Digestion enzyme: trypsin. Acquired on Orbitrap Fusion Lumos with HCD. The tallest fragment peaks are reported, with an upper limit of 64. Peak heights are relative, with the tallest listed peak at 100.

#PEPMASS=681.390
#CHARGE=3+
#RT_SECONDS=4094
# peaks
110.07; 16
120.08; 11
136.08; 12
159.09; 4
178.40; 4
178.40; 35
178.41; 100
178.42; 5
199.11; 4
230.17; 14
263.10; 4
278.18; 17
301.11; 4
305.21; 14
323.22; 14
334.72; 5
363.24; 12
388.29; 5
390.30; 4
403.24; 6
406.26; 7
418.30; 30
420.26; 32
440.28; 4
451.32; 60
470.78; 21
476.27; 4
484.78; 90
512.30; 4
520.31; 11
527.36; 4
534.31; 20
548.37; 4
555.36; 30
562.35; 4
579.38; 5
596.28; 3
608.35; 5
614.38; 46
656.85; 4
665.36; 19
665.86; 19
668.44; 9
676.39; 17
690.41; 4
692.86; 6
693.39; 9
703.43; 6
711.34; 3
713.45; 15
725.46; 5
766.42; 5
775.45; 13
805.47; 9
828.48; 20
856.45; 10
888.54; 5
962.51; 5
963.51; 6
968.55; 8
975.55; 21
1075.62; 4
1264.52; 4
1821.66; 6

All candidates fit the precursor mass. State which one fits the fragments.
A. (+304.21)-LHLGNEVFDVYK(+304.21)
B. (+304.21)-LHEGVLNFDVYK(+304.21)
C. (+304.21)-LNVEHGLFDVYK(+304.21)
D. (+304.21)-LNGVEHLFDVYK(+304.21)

A fits best.

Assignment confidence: 99%
Assignments:
451.32,y1
614.38,y2
713.45,y3
828.48,y4
975.55,y5
418.30,b1
555.36,b2
278.18,b2^2+
668.44,b3
334.72,b3^2+
725.46,b4
363.24,b4^2+
420.26,b5^2+
968.55,b6
484.78,b6^2+
534.31,b7^2+
665.36,b9^2+
476.27,b6-NH3^2+
656.85,b9-NH3^2+
390.30,a1
527.36,a2
263.10,internal-FD
301.11,internal-GNE
110.07,immonium H
120.08,immonium F
136.08,immonium Y
305.21,tag ion
665.86,b9^2+ M+1